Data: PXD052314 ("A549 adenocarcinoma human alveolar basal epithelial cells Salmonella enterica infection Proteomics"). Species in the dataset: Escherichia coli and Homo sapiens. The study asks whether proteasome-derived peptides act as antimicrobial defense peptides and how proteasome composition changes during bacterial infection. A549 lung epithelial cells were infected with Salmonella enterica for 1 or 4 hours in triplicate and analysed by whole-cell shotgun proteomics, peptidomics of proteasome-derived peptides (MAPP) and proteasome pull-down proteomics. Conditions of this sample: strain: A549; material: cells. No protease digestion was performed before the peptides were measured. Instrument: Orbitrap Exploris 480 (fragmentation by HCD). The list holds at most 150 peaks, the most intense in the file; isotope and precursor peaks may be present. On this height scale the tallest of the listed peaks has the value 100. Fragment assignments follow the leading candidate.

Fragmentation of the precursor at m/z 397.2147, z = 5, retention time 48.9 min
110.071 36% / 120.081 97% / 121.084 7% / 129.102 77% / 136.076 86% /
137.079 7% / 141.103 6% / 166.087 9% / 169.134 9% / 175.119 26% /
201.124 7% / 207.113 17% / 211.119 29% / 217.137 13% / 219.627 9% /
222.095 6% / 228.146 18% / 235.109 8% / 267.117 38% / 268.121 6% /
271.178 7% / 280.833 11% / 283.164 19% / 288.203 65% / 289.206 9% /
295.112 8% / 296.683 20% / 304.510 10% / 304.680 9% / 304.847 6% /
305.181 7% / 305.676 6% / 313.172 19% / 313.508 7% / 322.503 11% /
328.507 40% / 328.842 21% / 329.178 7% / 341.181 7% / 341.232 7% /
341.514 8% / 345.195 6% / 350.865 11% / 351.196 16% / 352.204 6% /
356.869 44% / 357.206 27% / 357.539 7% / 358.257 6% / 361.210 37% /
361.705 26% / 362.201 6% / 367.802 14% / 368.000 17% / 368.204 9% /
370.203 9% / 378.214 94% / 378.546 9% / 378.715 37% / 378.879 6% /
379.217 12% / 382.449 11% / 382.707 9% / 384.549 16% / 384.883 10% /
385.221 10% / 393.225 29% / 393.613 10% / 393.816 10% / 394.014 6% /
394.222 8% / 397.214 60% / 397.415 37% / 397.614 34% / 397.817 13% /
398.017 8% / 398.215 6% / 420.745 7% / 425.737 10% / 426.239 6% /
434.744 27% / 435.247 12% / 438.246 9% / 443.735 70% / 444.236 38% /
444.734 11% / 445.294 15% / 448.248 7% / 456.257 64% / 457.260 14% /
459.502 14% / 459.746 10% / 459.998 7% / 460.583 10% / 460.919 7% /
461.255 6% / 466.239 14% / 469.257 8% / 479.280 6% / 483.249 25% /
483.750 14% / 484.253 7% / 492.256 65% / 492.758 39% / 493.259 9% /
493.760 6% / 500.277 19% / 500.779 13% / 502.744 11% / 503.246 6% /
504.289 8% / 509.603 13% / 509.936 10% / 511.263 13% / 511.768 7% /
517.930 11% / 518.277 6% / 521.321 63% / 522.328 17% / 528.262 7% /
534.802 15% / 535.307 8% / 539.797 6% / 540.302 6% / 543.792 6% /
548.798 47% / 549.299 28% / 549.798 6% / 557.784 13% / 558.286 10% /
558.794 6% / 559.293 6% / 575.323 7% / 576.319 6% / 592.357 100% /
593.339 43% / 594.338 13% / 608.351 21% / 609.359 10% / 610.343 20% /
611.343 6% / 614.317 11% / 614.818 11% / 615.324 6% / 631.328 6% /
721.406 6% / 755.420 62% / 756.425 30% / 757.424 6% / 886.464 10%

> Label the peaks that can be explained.
immonium H at 110.071, immonium F at 120.081, immonium F isotope at 121.084, immonium Y at 136.076, immonium Y isotope at 137.079, y1 at 166.087, YA-28 internal at 207.113, b2-17 at 211.119, b4-18^2 at 219.627, b2 at 228.146, YA internal at 235.109, MY-28 internal at 267.117, MY-28 internal isotope at 268.121, MY internal at 295.112, y5^2 at 296.683, b8^3 at 328.507, b8^3 isotope at 328.842, b8^3 2nd isotope at 329.178, b3 at 341.232, b6-18^2 at 352.204, b6^2 at 361.210, y6^2 at 378.214, y6^2 isotope at 378.715, y6^2 2nd isotope at 379.217, RLD internal at 385.221, y3 at 393.225, precursor-18^5 at 393.613, precursor-18^5 isotope at 393.816, precursor-18^5 2nd isotope at 394.014, precursor^5 at 397.214, precursor^5 isotope at 397.415, precursor^5 2nd isotope at 397.614, precursor^5 3rd isotope at 397.817, b7-18^2 at 425.737, b7-18^2 isotope at 426.239, b7^2 at 434.744, b7^2 isotope at 435.247, b4-18 at 438.246, y7^2 at 443.735, y7^2 isotope at 444.236, y7^2 2nd isotope at 444.734, b4 at 456.257, b4 isotope at 457.260, b8-18^2 at 483.249, b8-18^2 isotope at 483.750, b8-18^2 2nd isotope at 484.253, b8^2 at 492.256, b8^2 isotope at 492.758, b8^2 2nd isotope at 493.259, b8^2 3rd isotope at 493.760, y8^2 at 500.277, y8^2 isotope at 500.779, y4-17 at 504.289, y12^3 at 509.603, y12^3 isotope at 509.936, y4 at 521.321, y4 isotope at 522.328, b9-18^2 at 539.797, b9-18^2 isotope at 540.302, b9^2 at 548.798, b9^2 isotope at 549.299, b9^2 2nd isotope at 549.798, y9^2 at 557.784, y9^2 isotope at 558.286, y5 at 592.357, b10^2 at 614.317, b10^2 isotope at 614.818, b10^2 2nd isotope at 615.324, y10^2 at 631.328, b6 at 721.406, y6 at 755.420, y6 isotope at 756.425, y6 2nd isotope at 757.424, y7 at 886.464

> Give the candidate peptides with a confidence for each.
1) ARLDHKFDLMYAKRAF (99%)

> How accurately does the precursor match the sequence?
The error is +0.8 ppm, given a calculated m/z of 397.2144.

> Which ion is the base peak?
What appears at m/z 592.357 is y5, namely the last 5 residues (AKRAF), charge 1+.